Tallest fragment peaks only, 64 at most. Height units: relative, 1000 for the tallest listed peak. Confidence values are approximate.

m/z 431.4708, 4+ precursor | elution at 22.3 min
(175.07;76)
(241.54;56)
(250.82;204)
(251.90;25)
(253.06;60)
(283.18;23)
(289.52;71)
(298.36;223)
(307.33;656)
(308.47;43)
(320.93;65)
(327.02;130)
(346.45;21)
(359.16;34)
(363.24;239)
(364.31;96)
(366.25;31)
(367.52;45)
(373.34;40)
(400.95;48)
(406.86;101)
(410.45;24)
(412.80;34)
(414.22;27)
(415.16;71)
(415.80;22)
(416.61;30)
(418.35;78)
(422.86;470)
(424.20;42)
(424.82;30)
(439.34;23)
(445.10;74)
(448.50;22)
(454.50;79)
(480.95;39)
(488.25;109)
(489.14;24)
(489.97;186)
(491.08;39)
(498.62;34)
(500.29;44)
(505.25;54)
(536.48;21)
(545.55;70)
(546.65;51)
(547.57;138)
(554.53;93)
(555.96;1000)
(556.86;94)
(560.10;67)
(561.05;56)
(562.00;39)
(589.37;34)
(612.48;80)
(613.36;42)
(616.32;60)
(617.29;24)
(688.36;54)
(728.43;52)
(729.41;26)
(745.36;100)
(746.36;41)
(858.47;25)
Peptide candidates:
* (+229.16)-EEQELHDIHSTR [firm, 99%]
Formula: C69[13C]4H116N21[15N]O26; Intensity explained: 51%; Bond coverage: 9 of 11; Protein match: Neuronal membrane glycoprotein M6-a (Gpm6a, P35802); Residues: 258-269; Neutral mass: 1721.854 Da
Labelled peaks:
y1: 175.07
y3: 363.24
y4: 500.29
y4++: 250.82
y5++: 307.33
y8++: 489.97
y8+++: 327.02
y9++: 554.53
b1: 359.16
b2: 488.25
b3: 616.32
b4: 745.36
b5: 858.47
b7++: 555.96
b2 M+1: 489.14
b3 M+1: 617.29
b4 M+1: 746.36

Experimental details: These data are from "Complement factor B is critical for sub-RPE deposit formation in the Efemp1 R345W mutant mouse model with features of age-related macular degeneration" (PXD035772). The sample was prepared from Mus musculus. Digestion: trypsin. The measurements used Orbitrap Fusion Lumos as the mass spectrometer and CID for fragmentation. Expect fragment mass errors of up to 0.5 m/z.